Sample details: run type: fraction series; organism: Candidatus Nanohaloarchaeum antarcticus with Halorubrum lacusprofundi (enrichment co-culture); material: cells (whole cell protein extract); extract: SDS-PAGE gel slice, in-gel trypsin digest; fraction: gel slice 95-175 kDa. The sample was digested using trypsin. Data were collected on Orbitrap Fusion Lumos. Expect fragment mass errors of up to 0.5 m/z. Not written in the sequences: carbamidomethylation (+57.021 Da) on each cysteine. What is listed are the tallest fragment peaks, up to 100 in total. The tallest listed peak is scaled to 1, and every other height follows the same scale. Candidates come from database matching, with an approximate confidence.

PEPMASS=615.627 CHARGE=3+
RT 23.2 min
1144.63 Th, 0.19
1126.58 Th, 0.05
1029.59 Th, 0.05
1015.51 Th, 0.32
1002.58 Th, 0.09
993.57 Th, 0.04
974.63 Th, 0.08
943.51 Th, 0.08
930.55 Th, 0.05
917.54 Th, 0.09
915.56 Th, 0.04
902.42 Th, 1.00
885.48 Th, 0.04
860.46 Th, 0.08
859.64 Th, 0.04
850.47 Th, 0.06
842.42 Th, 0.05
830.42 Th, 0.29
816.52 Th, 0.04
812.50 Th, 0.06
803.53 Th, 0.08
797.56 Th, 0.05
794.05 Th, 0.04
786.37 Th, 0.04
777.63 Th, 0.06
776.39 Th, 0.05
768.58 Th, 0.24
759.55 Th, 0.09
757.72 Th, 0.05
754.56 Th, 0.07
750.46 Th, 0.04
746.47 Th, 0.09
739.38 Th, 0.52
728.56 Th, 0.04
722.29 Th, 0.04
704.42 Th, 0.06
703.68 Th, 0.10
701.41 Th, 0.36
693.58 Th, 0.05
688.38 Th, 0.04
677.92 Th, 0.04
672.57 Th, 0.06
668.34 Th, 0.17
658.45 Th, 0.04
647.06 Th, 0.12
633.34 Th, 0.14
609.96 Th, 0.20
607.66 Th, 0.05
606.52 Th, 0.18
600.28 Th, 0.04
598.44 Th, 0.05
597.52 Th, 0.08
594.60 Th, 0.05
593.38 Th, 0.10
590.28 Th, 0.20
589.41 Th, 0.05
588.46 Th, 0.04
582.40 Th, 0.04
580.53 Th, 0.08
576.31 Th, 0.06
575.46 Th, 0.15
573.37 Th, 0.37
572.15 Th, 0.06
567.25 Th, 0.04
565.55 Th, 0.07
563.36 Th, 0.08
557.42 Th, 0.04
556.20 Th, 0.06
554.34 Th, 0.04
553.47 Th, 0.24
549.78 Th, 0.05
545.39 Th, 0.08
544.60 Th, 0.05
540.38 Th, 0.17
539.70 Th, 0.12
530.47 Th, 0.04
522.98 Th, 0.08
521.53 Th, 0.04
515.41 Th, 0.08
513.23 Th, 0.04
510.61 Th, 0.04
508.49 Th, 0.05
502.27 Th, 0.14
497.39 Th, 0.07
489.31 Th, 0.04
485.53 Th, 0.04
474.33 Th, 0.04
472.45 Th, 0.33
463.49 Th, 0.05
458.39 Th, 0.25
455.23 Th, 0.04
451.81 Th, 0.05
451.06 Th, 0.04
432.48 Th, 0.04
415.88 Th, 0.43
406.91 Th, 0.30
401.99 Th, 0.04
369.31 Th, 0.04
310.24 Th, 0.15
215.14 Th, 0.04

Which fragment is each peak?
310.24 → y2
668.34 → y5
739.38 → y6
902.42 → y7
451.81 → y7++
1015.51 → y8
1144.63 → y9
502.27 → b4
701.41 → b6
830.42 → b7
415.88 → b7++
943.51 → b8
472.45 → b8++
589.41 → b10++
647.06 → b11++
768.58 → b13++
406.91 → b7-H2O++
580.53 → b10-H2O++
759.55 → b13-H2O++
609.96 → precursor-H2O+++

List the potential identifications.
SREEAKEIYADNEYK (99%)